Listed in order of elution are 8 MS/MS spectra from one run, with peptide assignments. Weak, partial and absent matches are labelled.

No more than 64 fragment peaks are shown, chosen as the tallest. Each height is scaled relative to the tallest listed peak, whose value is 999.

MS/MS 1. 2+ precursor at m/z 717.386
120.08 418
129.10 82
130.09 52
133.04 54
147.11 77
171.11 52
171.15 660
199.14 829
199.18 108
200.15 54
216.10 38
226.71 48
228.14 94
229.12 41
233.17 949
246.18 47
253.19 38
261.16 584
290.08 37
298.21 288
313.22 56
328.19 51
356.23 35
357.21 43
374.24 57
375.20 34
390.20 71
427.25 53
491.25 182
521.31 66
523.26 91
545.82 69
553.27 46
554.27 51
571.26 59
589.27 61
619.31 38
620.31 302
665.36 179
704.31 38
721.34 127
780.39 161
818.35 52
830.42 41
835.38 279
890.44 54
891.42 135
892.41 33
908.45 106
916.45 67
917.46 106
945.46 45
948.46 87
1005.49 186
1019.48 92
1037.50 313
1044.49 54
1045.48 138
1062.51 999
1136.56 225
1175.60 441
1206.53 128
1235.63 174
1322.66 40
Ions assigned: {"y1": 147.11, "y2": 246.18, "y3": 374.24, "y4": 521.31, "y6": 665.36, "y7": 780.39, "y8": 908.45, "y9": 1037.50, "y10": 1136.56, "y11": 1235.63, "b2": 199.14, "b3": 298.21, "y1-H2O": 129.10, "y1-NH3": 130.09, "y3-NH3": 357.21, "y8-H2O": 890.44, "y8-NH3": 891.42, "y9-H2O": 1019.48, "a2": 171.15, "internal-VVE": 328.19, "internal-FQV": 375.20, "internal-VVVE": 427.25, "imm(F)": 120.08}
Suggested sequence: VVVVEQN[Deamidated]GSFQVK
Match probability: 0.99
Other candidates: -

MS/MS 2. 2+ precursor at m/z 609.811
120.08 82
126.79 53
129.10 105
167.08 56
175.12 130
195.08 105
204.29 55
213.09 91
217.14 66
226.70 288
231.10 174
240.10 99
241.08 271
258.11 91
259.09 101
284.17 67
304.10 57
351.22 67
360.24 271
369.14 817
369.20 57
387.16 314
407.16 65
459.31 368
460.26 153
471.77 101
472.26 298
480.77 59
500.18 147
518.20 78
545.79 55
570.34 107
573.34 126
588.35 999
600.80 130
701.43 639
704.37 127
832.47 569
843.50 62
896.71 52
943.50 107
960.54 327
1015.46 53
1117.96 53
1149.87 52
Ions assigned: {"y3": 360.24, "y4": 459.31, "y5": 588.35, "y6": 701.43, "y6++": 351.22, "y7": 832.47, "y8": 960.54, "y8++": 480.77, "b2": 259.09, "b3": 387.16, "b4": 518.20, "y1-H2O": 129.10, "y5-H2O": 570.34, "y8-NH3": 943.50, "y8-H2O++": 471.77, "y8-NH3++": 472.26, "b2-H2O": 241.08, "b3-H2O": 369.14, "b4-H2O": 500.18, "a2": 231.10, "precursor-H2O++": 600.80, "internal-EQ-H2O": 240.10, "internal-EQ": 258.11}
Suggested sequence: EEQMIEVGRK
Match probability: 0.99
Other candidates: -

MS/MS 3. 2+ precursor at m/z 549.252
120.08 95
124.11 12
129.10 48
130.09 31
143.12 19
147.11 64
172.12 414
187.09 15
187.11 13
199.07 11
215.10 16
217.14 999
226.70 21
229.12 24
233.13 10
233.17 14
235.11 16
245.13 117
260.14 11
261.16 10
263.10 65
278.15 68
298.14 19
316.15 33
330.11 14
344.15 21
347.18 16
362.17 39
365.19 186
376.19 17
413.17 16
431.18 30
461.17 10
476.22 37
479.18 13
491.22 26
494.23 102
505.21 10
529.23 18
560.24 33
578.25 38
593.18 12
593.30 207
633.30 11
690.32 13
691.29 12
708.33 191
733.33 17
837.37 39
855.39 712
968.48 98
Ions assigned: none
Suggested sequence: no peptide assigned

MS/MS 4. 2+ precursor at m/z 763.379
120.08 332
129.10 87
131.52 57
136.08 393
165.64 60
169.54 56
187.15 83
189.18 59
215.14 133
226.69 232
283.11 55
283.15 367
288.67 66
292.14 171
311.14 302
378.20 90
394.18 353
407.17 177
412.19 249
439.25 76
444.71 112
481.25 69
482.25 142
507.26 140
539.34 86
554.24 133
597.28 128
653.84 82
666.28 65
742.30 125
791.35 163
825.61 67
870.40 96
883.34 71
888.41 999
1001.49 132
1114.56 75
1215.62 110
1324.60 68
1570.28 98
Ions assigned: {"y4": 482.25, "y5": 597.28, "y6": 791.35, "y7": 888.41, "y7++": 444.71, "y8": 1001.49, "y10": 1215.62, "b2": 311.14, "b3": 412.19, "y1-H2O": 129.10, "y7-H2O": 870.40, "b3-H2O": 394.18, "b4-H2O": 507.26, "a2": 283.15, "internal-TL-CO": 187.15, "internal-TL": 215.14, "internal-PH[Carbamidomethyl]": 292.14, "internal-YTL": 378.20, "internal-PH[Carbamidomethyl]D": 407.17, "internal-PH[Carbamidomethyl]DFGM": 742.30, "imm(F)": 120.08, "imm(Y)": 136.08}
Suggested sequence: FYTLIPH[Carbamidomethyl]DFGMK
Match probability: 0.75
Other candidates: none of these 0.25

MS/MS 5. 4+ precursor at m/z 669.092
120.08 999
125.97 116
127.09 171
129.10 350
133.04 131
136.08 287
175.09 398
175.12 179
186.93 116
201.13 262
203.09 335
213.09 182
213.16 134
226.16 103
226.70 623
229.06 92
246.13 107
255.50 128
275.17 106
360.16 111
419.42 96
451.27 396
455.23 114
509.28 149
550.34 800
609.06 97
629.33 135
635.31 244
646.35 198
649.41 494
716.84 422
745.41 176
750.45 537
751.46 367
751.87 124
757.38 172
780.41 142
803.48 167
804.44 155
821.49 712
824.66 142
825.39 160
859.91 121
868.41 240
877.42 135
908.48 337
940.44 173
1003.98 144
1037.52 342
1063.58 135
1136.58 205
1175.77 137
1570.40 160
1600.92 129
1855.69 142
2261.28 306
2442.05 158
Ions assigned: {"y1": 175.12, "y3": 451.27, "y4": 550.34, "y5": 649.41, "y6": 750.45, "y7": 821.49, "b6": 629.33, "b7": 757.38, "b12++": 635.31, "b13++": 716.84, "b16++": 877.42, "y7-H2O": 803.48, "y13-NH3++": 751.87, "b11-H2O": 1136.58, "b15-NH3++": 825.39, "b16-H2O++": 868.41, "b19-H2O++": 1003.98, "internal-TV": 201.13, "internal-PD": 213.09, "internal-KP": 226.16, "imm(F)": 120.08, "imm(Y)": 136.08}
Suggested sequence: KSENLGQGDKPDYFSSVATVVYLR
Match probability: 0.90
Other candidates: -

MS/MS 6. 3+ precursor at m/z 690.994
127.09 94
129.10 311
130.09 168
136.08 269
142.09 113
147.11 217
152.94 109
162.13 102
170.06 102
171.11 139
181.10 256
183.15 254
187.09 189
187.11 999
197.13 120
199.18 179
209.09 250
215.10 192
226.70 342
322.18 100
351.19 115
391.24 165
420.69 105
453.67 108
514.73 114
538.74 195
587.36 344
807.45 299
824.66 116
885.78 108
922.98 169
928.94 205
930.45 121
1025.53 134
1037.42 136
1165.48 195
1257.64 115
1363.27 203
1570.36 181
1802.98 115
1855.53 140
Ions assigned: {"y1": 147.11, "y3": 391.24, "y5": 587.36, "y7": 807.45, "y11": 1257.64, "y17++": 928.94, "b2": 215.10, "b11": 1165.48, "y1-H2O": 129.10, "y1-NH3": 130.09, "a2": 187.11, "internal-GL": 171.11, "internal-PV": 197.13, "imm(Y)": 136.08}
Suggested sequence: DVDDGLQAAEEVGYPVMIK with a sodium ion in place of a proton (+21.982 Da) (unlocalised)
Match probability: 0.40
Other candidates: none of these 0.60

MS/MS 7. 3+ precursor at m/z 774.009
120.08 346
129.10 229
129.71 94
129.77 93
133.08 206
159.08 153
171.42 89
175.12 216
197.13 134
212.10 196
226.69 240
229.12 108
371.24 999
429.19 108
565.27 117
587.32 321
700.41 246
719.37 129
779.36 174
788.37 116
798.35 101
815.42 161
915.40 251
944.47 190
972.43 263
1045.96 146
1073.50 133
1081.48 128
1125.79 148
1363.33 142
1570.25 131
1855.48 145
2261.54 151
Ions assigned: {"y1": 175.12, "y3": 371.24, "y5": 587.32, "y6": 700.41, "y7": 815.42, "y8": 944.47, "y9": 1073.50, "y15++": 915.40, "y16++": 972.43, "y17++": 1045.96, "y18++": 1081.48, "b2": 159.08, "b3-H2O": 212.10, "internal-PV": 197.13, "internal-DL": 229.12, "imm(F)": 120.08}
Suggested sequence: ASAFNSWFENAEEDLTDPVR plus a sodium ion in place of a proton (+21.982 Da), site not determined
Match probability: 0.90
Other candidates: -

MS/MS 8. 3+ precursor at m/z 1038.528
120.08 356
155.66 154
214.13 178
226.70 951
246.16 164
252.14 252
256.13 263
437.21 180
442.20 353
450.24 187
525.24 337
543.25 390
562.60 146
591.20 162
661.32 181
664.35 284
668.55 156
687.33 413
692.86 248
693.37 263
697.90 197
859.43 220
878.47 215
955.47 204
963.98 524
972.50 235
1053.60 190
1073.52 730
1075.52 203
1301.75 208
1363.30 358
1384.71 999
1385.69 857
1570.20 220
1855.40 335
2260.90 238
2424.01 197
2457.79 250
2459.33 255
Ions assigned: {"y2": 246.16, "y9": 1073.52, "y12": 1384.71, "y12++": 692.86, "y18++": 963.98, "y18-NH3++": 955.47, "internal-PGT": 256.13, "internal-PGTGET": 543.25, "imm(F)": 120.08, "y12++ 13C": 693.37}
Suggested sequence: QALTASFASLPVPGTGETPTLGTLDFYMAR as its M+1 isotope
Match probability: 0.60
Other candidates: none of these 0.40

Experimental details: Material from Homo sapiens was analysed. The study asks how G-quadruplex structures in core promoter DNA influence transcription by identifying nuclear proteins that bind a biotin-labeled G4-forming core promoter DNA. Pull-downs with HEK293T nuclear extract were done with or without the G4-stabilizing ligand TMPyP4 (20 µM). Recorded for this sample: strain: HEK293T; material: nuclear extract; extract: pull-down with biotinylated G4-containing core promoter DNA; treatment: vehicle (DMSO). Protease: trypsin. The mass spectrometer used was Orbitrap Exploris 480, with HCD as the fragmentation method.